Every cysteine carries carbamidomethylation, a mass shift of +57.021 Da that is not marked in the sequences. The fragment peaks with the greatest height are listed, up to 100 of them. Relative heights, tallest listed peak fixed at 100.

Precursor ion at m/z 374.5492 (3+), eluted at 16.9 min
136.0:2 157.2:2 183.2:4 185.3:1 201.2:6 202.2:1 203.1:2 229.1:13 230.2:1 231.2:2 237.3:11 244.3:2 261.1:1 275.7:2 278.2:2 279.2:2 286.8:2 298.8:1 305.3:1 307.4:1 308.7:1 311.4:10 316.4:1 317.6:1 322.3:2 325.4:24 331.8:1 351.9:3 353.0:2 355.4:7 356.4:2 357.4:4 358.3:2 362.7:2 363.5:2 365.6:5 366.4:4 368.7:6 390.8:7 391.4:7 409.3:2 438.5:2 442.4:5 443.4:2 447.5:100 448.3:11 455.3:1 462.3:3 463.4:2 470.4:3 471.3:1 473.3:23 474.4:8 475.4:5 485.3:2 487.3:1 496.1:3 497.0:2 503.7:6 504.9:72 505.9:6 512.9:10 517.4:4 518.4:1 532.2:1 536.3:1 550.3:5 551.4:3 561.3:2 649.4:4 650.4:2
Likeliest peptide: LDLAHVPATGK
Reliability: almost certain
Competing matches: none found
PTMs: none
Molecular formula: C50H84N14O15
Share of listed intensity explained: 64%
Protein: Dihydrolipoamide acetyltransferase component of pyruvate dehydrogenase complex (LINF_050006700, A0A6L0WHQ2)
Residues: 183-193
Neutral mass: 1120.626 Da
Residues the ladder does not order: P7-K11
Ion assignments:
473.3  y5
286.8  y6²⁺
355.4  y7²⁺
390.8  y8²⁺
447.5  y9²⁺
504.9  y10²⁺
229.1  b2
550.3  b5
649.4  b6
325.4  b6²⁺
201.2  a2
237.3  y5²⁺ or y7³⁺
474.4  y5 isotope
650.4  b6 isotope

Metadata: The sample was prepared from Leishmania infantum. Digested with trypsin. Mass spectrometer: LTQ Orbitrap Velos. Fragmentation method: CID. The fragment scans are low resolution (about ±0.5 m/z).